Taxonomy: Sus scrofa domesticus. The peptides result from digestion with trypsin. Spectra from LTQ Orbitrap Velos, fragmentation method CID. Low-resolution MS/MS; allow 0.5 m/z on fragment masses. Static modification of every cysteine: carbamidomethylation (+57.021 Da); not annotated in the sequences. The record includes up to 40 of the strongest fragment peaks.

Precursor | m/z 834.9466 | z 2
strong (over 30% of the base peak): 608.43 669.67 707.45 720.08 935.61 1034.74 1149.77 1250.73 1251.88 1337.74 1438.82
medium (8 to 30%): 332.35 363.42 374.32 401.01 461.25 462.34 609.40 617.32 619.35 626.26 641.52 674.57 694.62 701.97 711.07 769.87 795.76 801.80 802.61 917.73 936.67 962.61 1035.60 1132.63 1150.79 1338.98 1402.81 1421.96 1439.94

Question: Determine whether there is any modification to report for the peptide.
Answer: No, none.

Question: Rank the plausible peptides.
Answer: MVTSTDVDIVFSKVK, confident, 99%

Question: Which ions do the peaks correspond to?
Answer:
935.61 y8
707.45 y6
720.08 y13²⁺
608.43 y5
1034.74 y9
669.67 y12²⁺
1337.74 y12
1149.77 y10
1250.73 y11
1438.82 y13
936.67 y8 M+1
1439.94 y13 M+1
609.40 y5 M+1
617.32 b6-H2O
461.25 y4
332.35 b3
711.07 y13-H2O²⁺
374.32 y3
1035.60 y9 M+1
962.61 b9
1150.79 y10 M+1
1132.63 y10-NH3